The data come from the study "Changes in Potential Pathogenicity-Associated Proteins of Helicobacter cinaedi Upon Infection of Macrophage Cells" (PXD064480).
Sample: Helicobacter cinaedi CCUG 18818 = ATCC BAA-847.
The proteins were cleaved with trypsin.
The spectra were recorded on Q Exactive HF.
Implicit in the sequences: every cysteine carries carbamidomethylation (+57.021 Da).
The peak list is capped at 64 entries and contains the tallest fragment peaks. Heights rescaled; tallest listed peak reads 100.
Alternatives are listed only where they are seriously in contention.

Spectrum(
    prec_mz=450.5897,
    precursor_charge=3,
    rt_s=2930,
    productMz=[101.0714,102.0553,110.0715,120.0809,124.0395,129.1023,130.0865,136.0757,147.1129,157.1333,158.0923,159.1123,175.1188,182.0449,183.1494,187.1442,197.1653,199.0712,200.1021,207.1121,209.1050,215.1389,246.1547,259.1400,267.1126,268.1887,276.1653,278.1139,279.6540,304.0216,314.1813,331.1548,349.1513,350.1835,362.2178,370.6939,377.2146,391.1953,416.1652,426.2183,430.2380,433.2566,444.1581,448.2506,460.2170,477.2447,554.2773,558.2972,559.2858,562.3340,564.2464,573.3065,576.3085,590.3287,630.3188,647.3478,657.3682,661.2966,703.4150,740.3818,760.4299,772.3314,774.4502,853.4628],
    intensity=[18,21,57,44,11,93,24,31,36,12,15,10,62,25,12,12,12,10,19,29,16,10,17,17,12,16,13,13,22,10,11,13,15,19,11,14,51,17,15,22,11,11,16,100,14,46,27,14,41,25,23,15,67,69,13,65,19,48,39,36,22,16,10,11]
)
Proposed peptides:
1) KANYILAQATTR (very high)
PTMs: none | Elemental formula: C59H100N18O18 | Backbone bonds with an ion: 9 of 11 | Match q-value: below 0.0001 | Protein: Ribonuclease Y (rny, A0AAI8ML21) | Protein positions: 192-203 | Organism: Helicobacter cinaedi
Ion assignments:
101.0714	immonium Q
136.0757	immonium Y
158.0923	y1-NH3
175.1188	y1
200.1021	int AQ
259.1400	y2-NH3
276.1653	y2
278.1139	int NY
279.6540	y5-H2O²⁺
314.1813	b3
349.1513	int ANY
377.2146	y3
391.1953	int NYI
430.2380	y4-H2O
448.2506	y4
460.2170	b4-NH3
477.2447	b4
558.2972	y5-H2O
559.2858	y5-NH3
562.3340	a5
573.3065	b5-NH3
576.3085	y5
590.3287	b5
630.3188	y6-NH3
647.3478	y6
703.4150	b6
760.4299	y7
774.4502	b7